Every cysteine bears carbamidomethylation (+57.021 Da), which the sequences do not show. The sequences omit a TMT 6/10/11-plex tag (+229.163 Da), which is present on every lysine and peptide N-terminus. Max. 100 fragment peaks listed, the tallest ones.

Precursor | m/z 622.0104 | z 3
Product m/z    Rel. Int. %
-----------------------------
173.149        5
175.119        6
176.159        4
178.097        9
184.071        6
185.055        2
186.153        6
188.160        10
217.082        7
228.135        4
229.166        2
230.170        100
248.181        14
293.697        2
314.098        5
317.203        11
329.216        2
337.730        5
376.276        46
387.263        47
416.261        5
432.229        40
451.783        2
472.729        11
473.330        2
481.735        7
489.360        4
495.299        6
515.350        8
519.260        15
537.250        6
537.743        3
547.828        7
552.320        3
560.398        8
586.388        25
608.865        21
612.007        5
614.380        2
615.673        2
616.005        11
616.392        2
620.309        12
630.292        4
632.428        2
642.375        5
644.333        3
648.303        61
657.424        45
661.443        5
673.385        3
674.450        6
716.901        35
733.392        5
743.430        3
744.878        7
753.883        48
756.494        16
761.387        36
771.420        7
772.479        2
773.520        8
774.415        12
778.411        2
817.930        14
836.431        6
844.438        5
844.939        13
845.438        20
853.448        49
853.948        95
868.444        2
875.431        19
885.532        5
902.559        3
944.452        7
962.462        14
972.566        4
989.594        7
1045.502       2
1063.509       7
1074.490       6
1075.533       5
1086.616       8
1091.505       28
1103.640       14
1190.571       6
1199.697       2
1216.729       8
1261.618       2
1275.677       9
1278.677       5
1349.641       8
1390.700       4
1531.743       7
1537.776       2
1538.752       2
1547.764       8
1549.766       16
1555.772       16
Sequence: SDSELNSEVAARK
Match confidence: very high
Modified residues: only the fixed ones | Bonds covered: 11 of 12 | Protein's organism: Homo sapiens
Explained peaks: 217.082 = internal SE; 228.135 = internal LN; 230.170 = cleaved tag; 293.697 = y3-NH3²⁺; 317.203 = b1; 329.216 = y4-NH3²⁺; 337.730 = y4²⁺; 376.276 = y1; 387.263 = y5²⁺; 432.229 = b2; 451.783 = y6²⁺; 495.299 = y7²⁺; 515.350 = y2-NH3; 519.260 = b3; 552.320 = y8²⁺; 586.388 = y3-NH3; 608.865 = y9²⁺; 616.005 = precursor-H2O³⁺; 620.309 = a4; 630.292 = b4-H2O; 648.303 = b4; 657.424 = y4-NH3; 673.385 = y10²⁺; 674.450 = y4; 716.901 = y11²⁺; 733.392 = a5; 744.878 = b12²⁺; 756.494 = y5-NH3; 761.387 = b5; 773.520 = y5; 774.415 = y12²⁺; 875.431 = b6; 885.532 = y6-NH3; 902.559 = y6; 944.452 = b7-H2O; 962.462 = b7; 972.566 = y7-NH3; 989.594 = y7; 1063.509 = a8; 1086.616 = y8-NH3; 1091.505 = b8; 1103.640 = y8; 1190.571 = b9; 1199.697 = y9-NH3; 1216.729 = y9; 1261.618 = b10

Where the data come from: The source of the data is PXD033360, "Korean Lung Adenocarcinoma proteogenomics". Source organism: Homo sapiens. Experimental condition: material: lung tissue; clinical group: never-smoker lung adenocarcinoma without EGFR or ALK alteration; extract: tryptic peptides, high-pH reversed-phase fraction, global proteome; fraction: 22. The peptides come from proteins digested with trypsin. Run on Q Exactive, fragmented with HCD.